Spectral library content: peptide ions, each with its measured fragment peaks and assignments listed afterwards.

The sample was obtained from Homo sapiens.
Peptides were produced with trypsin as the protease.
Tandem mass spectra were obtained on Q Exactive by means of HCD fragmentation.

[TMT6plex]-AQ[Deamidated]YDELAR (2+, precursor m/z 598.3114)
120.0808	0.17
136.0756	0.29 <Imm-Y>
158.0924	0.21 <y1-NH3>
165.0544	0.14
175.1188	0.67 <y1>
182.0809	0.22
201.1235	0.05
229.1290	0.13 <y2-NH3>
230.1700	0.69 <tag ion>
245.0761	0.04
246.1552	0.03 <y2>
248.1805	0.28
273.2119	0.04 <a1>
281.1494	0.04
292.1657	0.08
300.2127	0.13
301.2068	0.18 <b1>
343.7289	0.11
357.7254	0.17
359.2393	0.20 <y3>
365.2394	0.04
376.2751	0.14
379.2469	0.16
393.2438	0.21
402.2545	0.04 <a2>
408.1390	0.05 <internal-Q[Deamidated]YD>
430.2503	0.27 <b2>
443.7687	0.49
444.2402	0.03
457.7660	1.00
470.2742	0.03 <y4-H2O>
473.3290	0.05
488.2817	0.44 <y4>
497.3023	0.13
507.3008	0.04
593.3121	0.13 <b3>
610.3870	0.05
679.4077	0.10
696.4327	0.03
697.4208	0.04
708.3392	0.83 <b4>
714.4449	0.05
757.4885	0.15
766.3716	0.14 <y6>
768.4558	0.08
774.3826	0.03
785.4842	0.19
809.3889	0.24 <a5>
809.4572	0.03
837.3822	0.59 <b5>
886.5314	0.42
895.4124	0.05 <y7>
897.5079	0.04
914.5253	0.36
922.4738	0.05 <a6>
950.4650	0.14 <b6>
966.4530	0.09
985.5981	0.04
1020.4691	0.04
1023.4827	0.04
1037.4839	0.14
1038.4830	0.31
1039.4989	0.10
1040.4937	0.30
How sure: 99%